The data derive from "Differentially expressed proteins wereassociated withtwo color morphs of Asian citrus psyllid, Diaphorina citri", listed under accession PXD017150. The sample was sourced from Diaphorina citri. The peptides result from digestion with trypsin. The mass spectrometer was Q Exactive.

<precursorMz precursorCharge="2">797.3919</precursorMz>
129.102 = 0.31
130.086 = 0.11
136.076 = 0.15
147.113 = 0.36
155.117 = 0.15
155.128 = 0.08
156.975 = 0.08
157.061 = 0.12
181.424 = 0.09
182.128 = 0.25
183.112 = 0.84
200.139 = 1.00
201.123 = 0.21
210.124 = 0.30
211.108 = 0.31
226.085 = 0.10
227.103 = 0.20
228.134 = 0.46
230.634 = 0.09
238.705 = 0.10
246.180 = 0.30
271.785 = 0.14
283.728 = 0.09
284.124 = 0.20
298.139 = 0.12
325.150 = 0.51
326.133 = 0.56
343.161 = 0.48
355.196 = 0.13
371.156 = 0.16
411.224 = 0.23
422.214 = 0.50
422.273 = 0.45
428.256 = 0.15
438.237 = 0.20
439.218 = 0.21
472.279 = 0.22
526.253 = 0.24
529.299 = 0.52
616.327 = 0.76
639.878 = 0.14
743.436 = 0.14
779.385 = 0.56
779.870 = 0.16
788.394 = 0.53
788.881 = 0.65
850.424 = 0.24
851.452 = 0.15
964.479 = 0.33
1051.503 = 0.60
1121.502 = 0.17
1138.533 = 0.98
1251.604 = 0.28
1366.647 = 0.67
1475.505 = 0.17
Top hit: QVDLSSNAYSGPEVK, 99%
Formula: C68H108N18O26; Mass error: +0.6 ppm; Bonds covered: 12 of 14; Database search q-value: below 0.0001; Protein: Actin-interacting protein 1 (LOC103511660, A0A3Q0J2I3); Location: 395-409; Observed mass: 1592.769 Da; Residues whose order the peaks leave open: Q1-V2, P12-E13
Annotated peaks:
* 129.102 = y1-H2O
* 130.086 = y1-NH3
* 136.076 = immonium Y
* 147.113 = y1
* 183.112 = int(LS-H2O)
* 200.139 = a2
* 201.123 = int(LS)
* 210.124 = b2-H2O
* 211.108 = b2-NH3
* 227.103 = int(PE)
* 228.134 = b2
* 246.180 = y2
* 284.124 = int(GPE)
* 325.150 = b3-H2O
* 326.133 = b3-NH3
* 343.161 = b3
* 371.156 = int(SGPE)
* 438.237 = b4-H2O
* 439.218 = b4-NH3
* 472.279 = y4
* 526.253 = y10++
* 529.299 = y5
* 616.327 = y6
* 779.385 = y7
* 788.394 = precursor-H2O++
* 788.881 = precursor-NH3++
* 850.424 = y8
* 964.479 = y9
* 1051.503 = y10
* 1121.502 = y11-NH3
* 1138.533 = y11
* 1251.604 = y12
* 1366.647 = y13